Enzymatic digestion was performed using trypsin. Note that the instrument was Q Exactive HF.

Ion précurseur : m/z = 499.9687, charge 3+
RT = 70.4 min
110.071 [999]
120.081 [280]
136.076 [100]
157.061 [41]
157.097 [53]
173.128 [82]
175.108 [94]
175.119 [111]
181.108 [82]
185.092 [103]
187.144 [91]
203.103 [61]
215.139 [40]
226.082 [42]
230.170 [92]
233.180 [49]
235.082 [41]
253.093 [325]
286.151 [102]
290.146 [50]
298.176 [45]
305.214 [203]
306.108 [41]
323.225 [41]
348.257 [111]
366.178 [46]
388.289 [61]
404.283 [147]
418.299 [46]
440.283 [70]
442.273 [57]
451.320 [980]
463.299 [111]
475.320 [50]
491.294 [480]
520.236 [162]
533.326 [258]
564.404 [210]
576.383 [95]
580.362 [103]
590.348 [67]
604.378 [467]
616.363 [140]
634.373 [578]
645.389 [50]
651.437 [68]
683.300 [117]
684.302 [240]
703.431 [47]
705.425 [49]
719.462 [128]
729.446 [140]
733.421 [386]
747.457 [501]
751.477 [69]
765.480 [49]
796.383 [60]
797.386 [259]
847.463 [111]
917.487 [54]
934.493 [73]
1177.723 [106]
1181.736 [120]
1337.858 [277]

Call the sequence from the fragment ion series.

The neutral mass is 1496.884 Da for the 3+ precursor at m/z 499.9687.

The y series goes from the C-terminus, and its starting value is water plus a proton (19.018):
y1 451.320: +432.302 = K(+304.21)
y2 564.404: +113.084 = L/I
y3 651.437: +87.033 = S
y4 765.480: +114.043 = N
From the last y ion up to MH+: 732.41 = an unassigned stretch

b ladder as read from the N-terminus, with a proton (1.007) as the base:
b1 491.294: +490.287 = W with the terminal +304.21
b2 604.378: +113.084 = L/I
b3 733.421: +129.043 = E
b4 847.463: +114.042 = N
b5 934.493: +87.030 = S
MH+ - H2O - last b ion: 545.39 = a mass that would fit K(+304.21) + L/I

The peptide that matches is (+304.21)-WLENSLK(+304.21), with a calculated mass of 1496.885 Da. Note that the steps do not separate L from I.

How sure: very strong
Fragment ions:
451.320	y1
564.404	y2
651.437	y3
765.480	y4
491.294	b1
604.378	b2
733.421	b3
847.463	b4
934.493	b5
463.299	a1
576.383	a2
705.425	a3
305.214	tag ion